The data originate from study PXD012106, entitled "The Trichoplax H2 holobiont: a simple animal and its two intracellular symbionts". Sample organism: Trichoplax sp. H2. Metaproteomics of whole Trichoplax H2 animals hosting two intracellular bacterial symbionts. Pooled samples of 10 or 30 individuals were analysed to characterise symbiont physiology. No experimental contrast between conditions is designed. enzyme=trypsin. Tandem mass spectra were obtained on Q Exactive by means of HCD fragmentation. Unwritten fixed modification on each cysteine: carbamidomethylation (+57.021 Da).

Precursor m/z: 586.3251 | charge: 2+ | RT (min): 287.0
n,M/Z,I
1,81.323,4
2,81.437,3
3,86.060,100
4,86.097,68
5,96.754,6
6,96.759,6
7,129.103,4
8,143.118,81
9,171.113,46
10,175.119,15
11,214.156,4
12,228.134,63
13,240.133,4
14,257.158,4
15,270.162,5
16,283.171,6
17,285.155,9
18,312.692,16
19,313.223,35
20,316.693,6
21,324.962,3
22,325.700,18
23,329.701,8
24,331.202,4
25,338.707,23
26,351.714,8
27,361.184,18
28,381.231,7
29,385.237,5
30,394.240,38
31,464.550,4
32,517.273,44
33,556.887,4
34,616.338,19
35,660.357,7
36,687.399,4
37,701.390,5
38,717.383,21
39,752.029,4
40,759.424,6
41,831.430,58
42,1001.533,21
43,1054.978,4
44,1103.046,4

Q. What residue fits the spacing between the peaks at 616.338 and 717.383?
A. A difference of 101.045 is observed; it matches threonine (T), residue mass 101.048.

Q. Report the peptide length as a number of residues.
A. The peptide has 12 residues.

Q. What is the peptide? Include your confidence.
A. VAGINTVGVGER
Match probability: 99%

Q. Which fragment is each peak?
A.
mz,ion
86.097,immonium L/I
143.118,a2
171.113,b2
175.119,y1
228.134,b3
285.155,internal GIN
361.184,y3
517.273,y5
616.338,y6
717.383,y7
831.430,y8
1001.533,y10

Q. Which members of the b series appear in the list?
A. b2 and b3.